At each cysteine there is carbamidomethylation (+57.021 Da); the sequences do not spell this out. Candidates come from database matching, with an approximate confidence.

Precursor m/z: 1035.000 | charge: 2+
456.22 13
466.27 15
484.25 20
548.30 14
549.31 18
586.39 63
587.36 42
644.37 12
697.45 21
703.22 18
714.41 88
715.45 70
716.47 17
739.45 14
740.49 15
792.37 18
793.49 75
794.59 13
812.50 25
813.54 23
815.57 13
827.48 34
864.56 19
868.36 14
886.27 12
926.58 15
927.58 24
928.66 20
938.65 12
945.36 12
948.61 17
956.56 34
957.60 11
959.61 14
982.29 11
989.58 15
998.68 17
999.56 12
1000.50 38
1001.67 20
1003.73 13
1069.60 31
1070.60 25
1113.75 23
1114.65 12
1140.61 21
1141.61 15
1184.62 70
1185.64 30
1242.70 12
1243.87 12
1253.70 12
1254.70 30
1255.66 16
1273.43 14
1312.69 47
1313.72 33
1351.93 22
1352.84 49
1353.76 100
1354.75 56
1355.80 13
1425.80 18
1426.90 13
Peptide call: [Gln->pyro-Glu]-QVSWCLKDIESTYSEIK, probability 0.99
Modifications: cyclisation to pyroglutamate on the N-terminus
Formula: C92H141N21O31S
Calculated monoisotopic mass: 2067.9823 Da
Matched intensity: 37%
Cleavages seen: 8 of 16
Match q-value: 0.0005
From protein: Trafficking protein particle complex III-specific subunit 85 (TRS85, P46944)
Species: Saccharomyces cerevisiae
Assigned peaks:
793.49: y13++
1184.62: y10
1312.69: y11
1000.50: b8
956.56: y8
827.48: y7
1313.72: y11 M+1
1069.60: y9
1185.64: y10 M+1
1070.60: y9 M+1
1001.67: b8 M+1
484.25: b4
1425.80: y12
466.27: b4-H2O
740.49: y6
739.45: b6-H2O
868.36: b7-NH3
456.22: a4
1426.90: y12 M+1
1242.70: b10
644.37: b5
1243.87: b10 M+1
957.60: y8 M+1

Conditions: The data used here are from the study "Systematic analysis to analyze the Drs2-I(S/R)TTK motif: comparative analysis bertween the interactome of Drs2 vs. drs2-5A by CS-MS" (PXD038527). The material is from Saccharomyces cerevisiae. The sample: material: cells; treatment: DSSO crosslinking 2.5 mM; extract: GFP-Trap pull-down. enzyme=trypsin. Instrument: LTQ Orbitrap Velos (fragmentation by CID). Fragment m/z values are accurate only to about 0.5.